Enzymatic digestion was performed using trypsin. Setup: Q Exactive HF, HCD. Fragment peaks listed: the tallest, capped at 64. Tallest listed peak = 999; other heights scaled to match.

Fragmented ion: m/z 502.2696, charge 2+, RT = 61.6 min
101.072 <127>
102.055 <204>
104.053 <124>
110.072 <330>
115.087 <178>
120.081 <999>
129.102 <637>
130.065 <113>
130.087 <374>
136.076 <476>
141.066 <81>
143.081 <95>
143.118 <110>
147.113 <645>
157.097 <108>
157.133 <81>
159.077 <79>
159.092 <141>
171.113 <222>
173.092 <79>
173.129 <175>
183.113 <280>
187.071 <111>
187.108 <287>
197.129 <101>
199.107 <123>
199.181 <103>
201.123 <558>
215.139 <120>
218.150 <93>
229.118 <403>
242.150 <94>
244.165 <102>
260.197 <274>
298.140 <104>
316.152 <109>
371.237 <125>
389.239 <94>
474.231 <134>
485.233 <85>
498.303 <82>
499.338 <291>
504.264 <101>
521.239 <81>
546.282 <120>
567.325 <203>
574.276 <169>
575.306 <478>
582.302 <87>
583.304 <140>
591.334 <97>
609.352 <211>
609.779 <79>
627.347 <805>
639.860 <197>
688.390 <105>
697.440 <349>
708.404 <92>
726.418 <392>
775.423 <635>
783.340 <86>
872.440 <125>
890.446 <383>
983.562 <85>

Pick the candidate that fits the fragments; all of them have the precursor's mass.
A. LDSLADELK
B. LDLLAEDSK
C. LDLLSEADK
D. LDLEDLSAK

A
The b and y ions that match come to 10 for A, 4 for B, 4 for C and 5 for D.

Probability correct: 99%
Peak labels: 102.055 = imm. E | 129.102 = y1-H2O | 130.087 = y1-NH3 | 147.113 = y1 | 201.123 = a2 | 229.118 = b2 | 260.197 = y2 | 298.140 = b3-H2O | 316.152 = b3 | 389.239 = y3 | 504.264 = y4 | 575.306 = y5 | 688.390 = y6 | 775.423 = y7 | 872.440 = y8-H2O | 890.446 = y8